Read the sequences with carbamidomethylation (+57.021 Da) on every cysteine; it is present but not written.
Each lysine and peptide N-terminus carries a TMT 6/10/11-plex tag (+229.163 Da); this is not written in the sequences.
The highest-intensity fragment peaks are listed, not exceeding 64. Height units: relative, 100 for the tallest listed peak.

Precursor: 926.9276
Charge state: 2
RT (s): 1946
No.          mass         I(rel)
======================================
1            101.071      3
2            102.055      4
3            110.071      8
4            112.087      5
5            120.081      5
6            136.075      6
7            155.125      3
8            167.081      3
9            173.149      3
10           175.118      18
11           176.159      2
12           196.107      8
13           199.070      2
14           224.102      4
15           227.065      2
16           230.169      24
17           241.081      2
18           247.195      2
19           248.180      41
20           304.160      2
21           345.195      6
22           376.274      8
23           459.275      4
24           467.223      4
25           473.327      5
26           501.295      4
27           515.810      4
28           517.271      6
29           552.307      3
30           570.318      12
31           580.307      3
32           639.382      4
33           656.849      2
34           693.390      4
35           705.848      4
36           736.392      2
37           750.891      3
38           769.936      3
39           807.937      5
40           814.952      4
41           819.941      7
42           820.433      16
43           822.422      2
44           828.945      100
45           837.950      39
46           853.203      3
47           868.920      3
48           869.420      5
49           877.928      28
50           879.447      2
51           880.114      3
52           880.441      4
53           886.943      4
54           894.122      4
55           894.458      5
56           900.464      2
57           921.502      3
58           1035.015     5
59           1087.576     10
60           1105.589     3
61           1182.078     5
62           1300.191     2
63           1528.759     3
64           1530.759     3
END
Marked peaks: [(175.12, "y1"), (304.16, "y2"), (467.22, "y3"), (580.31, "y4"), (693.39, "y5"), (921.50, "y7"), (345.20, "b1"), (501.30, "b2"), (1087.58, "y9-H3PO4"), (570.32, "b3-H3PO4"), (877.93, "prec-H3PO4^2+"), (102.06, "immonium E"), (112.09, "immonium R-NH3"), (136.08, "immonium Y"), (230.17, "whole tag")]
Best match: DRS(+79.97)PS(+79.97)VEIIYER
Certainty: 99%
Modifications: phosphorylation on S3 and phosphorylation on S5 | Elemental formula: C71[13C]4H124N19[15N]O30P2 | Precursor error: +1.9 ppm | Cleavages seen: 8 of 11 | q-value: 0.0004 | Source protein: E3 ubiquitin-protein ligase Topors (toporsb, A0A0R4ICA2) | Residues: 714-725 | Protein's organism: Danio rerio | Measured neutral mass: 1851.841 Da | Stretches of unproven order: S3-S5, V6-E7

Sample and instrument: The sample was sourced from Danio rerio. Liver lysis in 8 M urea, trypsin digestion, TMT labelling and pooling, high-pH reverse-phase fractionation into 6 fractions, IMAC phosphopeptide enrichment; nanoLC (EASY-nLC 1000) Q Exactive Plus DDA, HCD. Sample conditions: material: liver; extract: IMAC phosphopeptide enrichment; tmt mix: wild type and elovl6 knockout livers. The digesting enzyme was trypsin. The instrument was Q Exactive Plus, and the fragmentation method was HCD.